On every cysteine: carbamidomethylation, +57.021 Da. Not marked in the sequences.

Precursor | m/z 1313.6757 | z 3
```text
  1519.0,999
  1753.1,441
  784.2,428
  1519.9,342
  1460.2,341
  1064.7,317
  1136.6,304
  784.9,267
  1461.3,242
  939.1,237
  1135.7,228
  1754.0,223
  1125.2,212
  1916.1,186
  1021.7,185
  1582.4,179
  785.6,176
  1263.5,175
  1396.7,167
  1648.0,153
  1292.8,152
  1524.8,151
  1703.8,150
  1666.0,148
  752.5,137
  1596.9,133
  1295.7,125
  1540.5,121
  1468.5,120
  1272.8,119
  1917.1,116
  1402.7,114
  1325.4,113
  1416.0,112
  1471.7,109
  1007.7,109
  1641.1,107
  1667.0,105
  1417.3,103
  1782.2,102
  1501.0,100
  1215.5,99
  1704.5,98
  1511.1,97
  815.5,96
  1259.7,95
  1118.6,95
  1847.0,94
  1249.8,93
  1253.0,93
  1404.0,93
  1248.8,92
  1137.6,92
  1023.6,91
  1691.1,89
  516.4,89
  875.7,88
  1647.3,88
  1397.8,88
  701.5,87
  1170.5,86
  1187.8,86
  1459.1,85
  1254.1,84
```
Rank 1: TYLGVIEDESGLHYLRPETAQ(deam)GIFINFQNVVTSAR
ID confidence: very low
Could also be: TYLGVIEDESGLHYLRPETAQGIFINFQN(deam)VVTSAR (very low); TYLGVIEDESGLHYLRPETAQGIFIN(deam)FQNVVTSAR (very low)
Peak labels for the first candidate:
ion	m/z
y31++	1753.1
y26++ or b26++	1460.2
b30+++ or a11	1136.6
y10	1135.7
y20++	1125.2
y9	1021.7
y28++	1582.4
y22++ or b23-H2O++	1263.5
b13-H2O	1396.7
b30++ or y30++	1703.8
b23++	1272.8
b25++	1402.7
b12-H2O	1259.7
y10-NH3	1118.6
b16	1847.0
y11	1248.8
b5-H2O or y5-NH3	516.4
b13-H2O isotope	1397.8
b21++	1187.8

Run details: Sample origin: Cutibacterium granulosum DSM 20700. Proteins were cut into peptides with trypsin. Fragmentation was carried out by CID, with Orbitrap Fusion Lumos as the instrument. Fragment masses are of low resolution, good to about 0.5 m/z.